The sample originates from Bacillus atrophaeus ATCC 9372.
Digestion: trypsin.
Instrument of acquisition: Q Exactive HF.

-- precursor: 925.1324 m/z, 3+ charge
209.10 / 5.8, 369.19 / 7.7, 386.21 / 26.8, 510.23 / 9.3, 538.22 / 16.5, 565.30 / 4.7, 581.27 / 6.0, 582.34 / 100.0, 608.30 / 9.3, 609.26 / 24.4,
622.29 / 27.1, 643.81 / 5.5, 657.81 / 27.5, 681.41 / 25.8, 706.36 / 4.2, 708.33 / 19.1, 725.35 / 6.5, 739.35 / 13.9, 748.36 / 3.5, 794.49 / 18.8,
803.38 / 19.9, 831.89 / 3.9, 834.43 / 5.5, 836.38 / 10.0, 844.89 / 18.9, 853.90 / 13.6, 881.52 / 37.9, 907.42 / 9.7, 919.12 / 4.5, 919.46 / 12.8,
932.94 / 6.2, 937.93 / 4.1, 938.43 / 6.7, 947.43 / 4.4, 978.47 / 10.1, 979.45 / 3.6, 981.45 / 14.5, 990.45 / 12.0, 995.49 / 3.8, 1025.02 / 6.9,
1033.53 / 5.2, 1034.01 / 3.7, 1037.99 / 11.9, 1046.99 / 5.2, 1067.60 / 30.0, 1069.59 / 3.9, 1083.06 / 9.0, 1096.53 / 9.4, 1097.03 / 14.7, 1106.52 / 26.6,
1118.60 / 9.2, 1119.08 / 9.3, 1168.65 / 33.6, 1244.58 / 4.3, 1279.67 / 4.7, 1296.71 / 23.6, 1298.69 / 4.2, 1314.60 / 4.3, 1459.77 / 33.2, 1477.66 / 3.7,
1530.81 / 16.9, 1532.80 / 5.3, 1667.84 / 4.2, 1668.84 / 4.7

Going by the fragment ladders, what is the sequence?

In neutral form, the 3+ precursor at m/z 925.1324 has a mass of 2772.375 Da.

y series, read from the C-terminus, starting from water plus a proton (19.018):
y ion 386.21: +367.19 = a gap, not read here
y ion 582.34: +196.13 = a gap (could be P + V, in either order)
y ion 681.41: +99.07 = V
y ion 794.49: +113.08 = L/I
y ion 881.52: +87.03 = S
y ion 1067.60: +186.08 = W
y ion 1168.65: +101.05 = T
y ion 1296.71: +128.06 = Q
y ion 1459.77: +163.06 = Y
y ion 1530.81: +71.04 = A
MH+ exceeds the last y ion by 1242.57, corresponding to a gap, not read here

From the N-terminus, the b series, with one proton (1.007) as its origin:
b ion 538.22: +537.21 = a gap, not read here
b ion 609.26: +71.04 = A
b ion 708.33: +99.07 = V
b ion 836.38: +128.05 = Q
b ion 907.42: +71.04 = A
b ion 978.47: +71.05 = A
b ion 1106.52: +128.05 = Q
b ion 1477.66: +371.14 = a gap, not read here

The complement of y 1530.81 lies 137.06 from b 1106.52: H

Result: [537.21 Da]AVQAAQHAYQTWSLV[196.13 Da][367.19 Da], incomplete where a mass is shown. L stands for leucine or isoleucine, which have the same mass.

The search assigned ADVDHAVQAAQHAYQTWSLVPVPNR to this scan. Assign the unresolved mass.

ADVDH accounts for the 537.21 gap (calc. 537.218).
PV accounts for the 196.13 gap (calc. 196.121).
PNR accounts for the 367.19 gap (calc. 367.197).
Its calculated mass is 2772.373 Da, and the precursor gives 2772.375.

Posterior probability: 0.99
Fragment annotation:
| m/z | ion |
|---|---|
| 209.10 | internal-HA |
| 369.19 | y3-NH3 |
| 386.21 | y3 |
| 510.23 | a5 |
| 538.22 | b5 |
| 565.30 | y5-NH3 |
| 581.27 | a6 |
| 582.34 | y5 |
| 609.26 | b6 |
| 622.29 | b12++ |
| 657.81 | b13++ |
| 681.41 | y6 |
| 708.33 | b7 |
| 739.35 | b14++ |
| 794.49 | y7 |
| 803.38 | b15++ |
| 834.43 | y14++ |
| 836.38 | b8 |
| 844.89 | b16-H2O++ |
| 853.90 | b16++ |
| 881.52 | y8 |
| 907.42 | b9 |
| 919.12 | p-H2O+++ |
| 919.46 | p-NH3+++ |
| 937.93 | b17-H2O++ |
| 938.43 | b17-NH3++ |
| 978.47 | b10 |
| 981.45 | b18-H2O++ |
| 990.45 | b18++ |
| 1025.02 | y18-NH3++ |
| 1033.53 | y18++ |
| 1037.99 | b19-H2O++ |
| 1046.99 | b19++ |
| 1067.60 | y9 |
| 1083.06 | y19++ |
| 1096.53 | b20++ |
| 1097.03 | b20++ isotope |
| 1106.52 | b11 |
| 1118.60 | y20++ |
| 1168.65 | y10 |
| 1279.67 | y11-NH3 |
| 1296.71 | y11 |
| 1459.77 | y12 |
| 1477.66 | b14 |
| 1530.81 | y13 |